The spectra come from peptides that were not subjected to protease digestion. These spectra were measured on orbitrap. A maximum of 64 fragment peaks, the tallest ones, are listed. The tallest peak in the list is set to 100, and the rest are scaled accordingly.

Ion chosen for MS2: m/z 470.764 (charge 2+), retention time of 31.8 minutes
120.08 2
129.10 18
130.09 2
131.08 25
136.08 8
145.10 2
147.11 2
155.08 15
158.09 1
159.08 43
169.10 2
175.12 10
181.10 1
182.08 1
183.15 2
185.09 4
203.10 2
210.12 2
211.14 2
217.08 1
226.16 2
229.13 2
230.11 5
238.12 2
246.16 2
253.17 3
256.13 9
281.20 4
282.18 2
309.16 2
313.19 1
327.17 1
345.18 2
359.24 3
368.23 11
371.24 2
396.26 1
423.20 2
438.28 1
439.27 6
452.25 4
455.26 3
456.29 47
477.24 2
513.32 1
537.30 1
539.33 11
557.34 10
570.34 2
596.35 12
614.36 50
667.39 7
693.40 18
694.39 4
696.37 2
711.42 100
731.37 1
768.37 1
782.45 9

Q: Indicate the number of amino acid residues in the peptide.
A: 10 residues long.

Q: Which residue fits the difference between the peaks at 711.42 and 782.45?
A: gap=71.03; residue=alanine (A); residue mass=71.04

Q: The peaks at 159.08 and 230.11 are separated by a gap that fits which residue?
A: Measured gap 71.03 versus residue mass 71.04: a match to alanine (A).

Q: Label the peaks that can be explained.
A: 175.12 y_1 +R, 246.16 y_2 +A, 359.24 y_3 +L, 456.29 y_4 +P, 557.34 y_5 +T, 614.36 y_6 +G, 711.42 y_7 +P, 782.45 y_8 +A, 159.08 b_2 +SA, 230.11 b_3 +A, 327.17 b_4 +P, 158.09 y_1-NH3, 229.13 y_2-NH3, 439.27 y_4-NH3, 539.33 y_5-H2O, 596.35 y_6-H2O, 693.40 y_7-H2O, 694.39 y_7-NH3, 309.16 b_4-H2O, 131.08 a_2, 155.08 internal-PG, 169.10 internal-AP, 183.15 internal-PL-CO, 211.14 internal-PL, 238.12 internal-PGT-H2O, 256.13 internal-PGT, 282.18 internal-PLA, 537.30 internal-PGTPLA

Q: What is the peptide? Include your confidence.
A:
1. SAAPGTPLAR (secure, 99%)

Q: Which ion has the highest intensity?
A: Identity of m/z 711.42: y_7 - the last 7 residues (PGTPLAR), charge 1+.